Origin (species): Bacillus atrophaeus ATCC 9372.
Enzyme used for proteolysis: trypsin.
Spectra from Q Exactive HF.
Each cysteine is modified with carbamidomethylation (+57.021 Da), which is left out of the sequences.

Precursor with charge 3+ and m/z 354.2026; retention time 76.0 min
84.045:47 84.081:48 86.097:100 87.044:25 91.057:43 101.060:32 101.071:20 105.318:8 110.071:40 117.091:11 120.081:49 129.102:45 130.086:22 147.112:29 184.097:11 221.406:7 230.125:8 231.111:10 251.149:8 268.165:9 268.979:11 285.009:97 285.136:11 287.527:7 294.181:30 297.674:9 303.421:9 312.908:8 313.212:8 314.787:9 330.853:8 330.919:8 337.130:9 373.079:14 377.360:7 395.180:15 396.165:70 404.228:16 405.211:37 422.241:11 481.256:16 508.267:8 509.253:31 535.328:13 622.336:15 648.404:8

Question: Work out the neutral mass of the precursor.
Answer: Multiplying (m/z − 1.00728) by 3 gives a neutral mass of 1059.586 Da.

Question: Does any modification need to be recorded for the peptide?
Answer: Negative.

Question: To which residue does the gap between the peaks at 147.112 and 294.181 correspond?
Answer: The spacing comes out at 147.069. That corresponds to phenylalanine (F), residue mass 147.068.

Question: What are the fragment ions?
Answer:
ion	m/z
y1	147.112
y2	294.181
y3	422.241
y4	535.328
y4²⁺	268.165
y5	648.404
y1-H2O	129.102
y1-NH3	130.086
y3-H2O	404.228
y3-NH3	405.211
b3-H2O	395.180
b3-NH3	396.165
b4-H2O	508.267
b4-NH3	509.253
b5-NH3	622.336
a1	101.071
int. HL	251.149
int. FH	285.136
imm Q-NH3	84.045
imm K-NH3	84.081
imm L/I	86.097
imm H	110.071
imm F	120.081

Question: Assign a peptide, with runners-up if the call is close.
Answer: QFHLLQFK
Confidence: firm
Competing matches: none found

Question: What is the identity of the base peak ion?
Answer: The signal at m/z 86.097 is annotated imm L/I: the immonium ion of leucine or isoleucine.

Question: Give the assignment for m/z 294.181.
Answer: m/z 294.181 is y2: the last 2 residues (FK), charge 1+.

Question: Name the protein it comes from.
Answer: Ribosome maturation factor RimM (rimM, A0ABM5LW75), residues 63 to 70.